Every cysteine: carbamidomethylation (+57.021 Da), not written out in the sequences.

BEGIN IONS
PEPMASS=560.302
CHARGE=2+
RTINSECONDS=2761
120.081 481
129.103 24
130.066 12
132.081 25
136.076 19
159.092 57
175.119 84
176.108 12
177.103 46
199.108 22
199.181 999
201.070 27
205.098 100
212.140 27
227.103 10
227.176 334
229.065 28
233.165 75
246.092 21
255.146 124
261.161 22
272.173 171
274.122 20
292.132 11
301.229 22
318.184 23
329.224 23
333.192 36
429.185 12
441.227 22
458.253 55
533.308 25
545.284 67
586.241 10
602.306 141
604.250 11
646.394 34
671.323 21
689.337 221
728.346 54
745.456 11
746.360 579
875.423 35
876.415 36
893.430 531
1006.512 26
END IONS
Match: LLFGSGSWPR (near certain, 99%)
Mods: none | Chemical formula: C53H78N14O13 | Theoretical neutral mass: 1118.5873 Da | Bond coverage: 9 of 9 | Species: Homo sapiens
Assignments:
199.18  a2+
746.36  y7+
893.43  y8+
120.08  imm F
227.18  b2+
689.34  y6+
272.17  y2+
602.31  y5+
255.15  y2-NH3+
205.10  int FG
175.12  y1+
233.17  int LF-CO
545.28  y4+
159.09  imm W
458.25  y3+
728.35  y7-H2O+
177.10  int FG-CO
875.42  y8-H2O+
1006.51  y9+
318.18  int LFG
261.16  int LF
441.23  y3-NH3+
671.32  y6-H2O+
274.12  int SW
292.13  int FGS

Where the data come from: Source species: Homo sapiens. Fragmentation was done with HCD.